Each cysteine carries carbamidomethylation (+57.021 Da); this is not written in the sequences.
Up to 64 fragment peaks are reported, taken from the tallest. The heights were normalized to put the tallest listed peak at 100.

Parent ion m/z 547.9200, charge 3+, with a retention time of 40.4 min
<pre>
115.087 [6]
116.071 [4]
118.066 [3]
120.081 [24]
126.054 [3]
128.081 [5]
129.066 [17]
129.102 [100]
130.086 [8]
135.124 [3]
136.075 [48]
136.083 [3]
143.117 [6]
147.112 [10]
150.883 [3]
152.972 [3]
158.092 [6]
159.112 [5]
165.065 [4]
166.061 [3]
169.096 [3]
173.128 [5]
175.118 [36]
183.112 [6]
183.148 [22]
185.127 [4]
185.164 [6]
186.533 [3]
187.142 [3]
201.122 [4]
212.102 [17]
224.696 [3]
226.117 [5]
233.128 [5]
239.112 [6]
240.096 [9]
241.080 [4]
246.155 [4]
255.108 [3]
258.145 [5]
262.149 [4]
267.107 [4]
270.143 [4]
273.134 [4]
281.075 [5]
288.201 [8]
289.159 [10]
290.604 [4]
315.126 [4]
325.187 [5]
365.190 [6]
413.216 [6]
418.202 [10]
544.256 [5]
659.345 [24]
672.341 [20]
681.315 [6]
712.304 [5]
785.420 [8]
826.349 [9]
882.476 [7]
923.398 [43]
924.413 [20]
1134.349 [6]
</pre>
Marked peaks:
- immonium Y, 136.075
- y7, 923.398
- y1, 175.118
- immonium F, 120.081
- y3, 418.202
- y2, 289.159
- y6, 826.349
- b2-NH3, 240.096
- y1-NH3, 158.092
- b2-H2O, 239.112
- y5, 712.304
- internal-QEG, 315.126
Candidate peptides:
1. QQEGFKPNYMENR as its M+1 isotope (prob. 0.90)
PTMs: none; Chemical formula: C70H105N21O23S; Species: Homo sapiens; Observed mass: 1640.738 Da (M+1 peak); Order not fixed by the main ion series: Q1-K6, Y9-M10

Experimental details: Derived from Homo sapiens. Conditions of this sample: material: colon mucosa biopsy (sigmoid); clinical group: ulcerative colitis (non-inflamed tissue); method: nanoLC C18, Q Exactive Plus, positive DDA, label-free. Enzymatic digestion was performed using trypsin. How were the ions fragmented? By HCD.